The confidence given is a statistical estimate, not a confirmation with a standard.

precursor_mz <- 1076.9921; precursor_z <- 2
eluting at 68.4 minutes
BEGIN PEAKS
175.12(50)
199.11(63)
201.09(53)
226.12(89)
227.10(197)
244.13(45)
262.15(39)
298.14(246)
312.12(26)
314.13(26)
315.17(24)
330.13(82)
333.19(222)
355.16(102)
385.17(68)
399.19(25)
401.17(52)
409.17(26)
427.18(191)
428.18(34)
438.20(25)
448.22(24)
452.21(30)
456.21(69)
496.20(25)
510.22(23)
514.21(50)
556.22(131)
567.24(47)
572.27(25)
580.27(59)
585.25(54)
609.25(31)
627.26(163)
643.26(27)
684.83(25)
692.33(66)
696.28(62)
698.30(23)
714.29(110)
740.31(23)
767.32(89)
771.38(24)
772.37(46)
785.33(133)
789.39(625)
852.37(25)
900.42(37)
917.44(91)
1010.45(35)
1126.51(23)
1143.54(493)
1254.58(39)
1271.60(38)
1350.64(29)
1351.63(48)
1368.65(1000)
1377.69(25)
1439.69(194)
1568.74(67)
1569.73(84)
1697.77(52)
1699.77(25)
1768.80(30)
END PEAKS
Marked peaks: 175.12 y1 +R, 262.15 y2 +S, 333.19 y3 +A, 448.22 y4 +D, 692.33 y6 +PF, 789.39 y7 +P, 917.44 y8 +Q, 1143.54 y10 +PE, 572.27 y10^2+, 1271.60 y11 +Q, 1368.65 y12 +P, 684.83 y12^2+, 1439.69 y13 +A, 1568.74 y14 +E, 1697.77 y15 +E, 1768.80 y16 +A, 385.17 b4, 456.21 b5 +A, 585.25 b6 +E, 714.29 b7 +E, 785.33 b8 +A, 1010.45 b10 +PQ, 771.38 y7-18, 772.37 y7-17, 900.42 y8-17, 1126.51 y10-17, 1254.58 y11-17, 1350.64 y12-18, 1351.63 y12-17, 438.20 b5-18, 567.24 b6-18, 696.28 b7-18, 767.32 b8-18, 199.11 PE-28 internal, 201.09 EA internal, 226.12 PQ internal, 227.10 PE internal, 298.14 PEA internal, 312.12 EAE-18 internal, 314.13 SPE internal, 330.13 EAE internal, 355.16 QPE internal, 401.17 AEEA internal, 427.18 PEAE internal, 452.21 PQPE internal, 556.22 PEAEE internal, 580.27 PQPEQ internal, 627.26 PEAEEA internal, 1569.73 y14 M+1
Candidates, best first:
1. ASPEAEEAPQPEQPPFDASR, 99%
Molecular formula: C92H137N25O35
Error: -0.6 ppm
Share of listed intensity explained: 93%
Protein's organism: Ruegeria pomeroyi
Measured neutral mass: 2151.970 Da
Residues the ladder does not order: A1-E4, P11-E12, P15-F16

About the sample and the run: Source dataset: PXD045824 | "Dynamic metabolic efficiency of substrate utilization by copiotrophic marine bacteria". The study's record names Alteromonas macleodii and Ruegeria pomeroyi DSS-3. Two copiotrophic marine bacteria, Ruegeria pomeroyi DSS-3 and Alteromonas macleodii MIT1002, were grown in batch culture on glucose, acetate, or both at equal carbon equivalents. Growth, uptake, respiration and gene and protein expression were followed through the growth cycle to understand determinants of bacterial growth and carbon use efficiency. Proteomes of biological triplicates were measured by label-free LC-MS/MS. Sample conditions: strain: DSS-3; material: cells; medium: acetate. Digestion: trypsin. Instrument of acquisition: Orbitrap Fusion.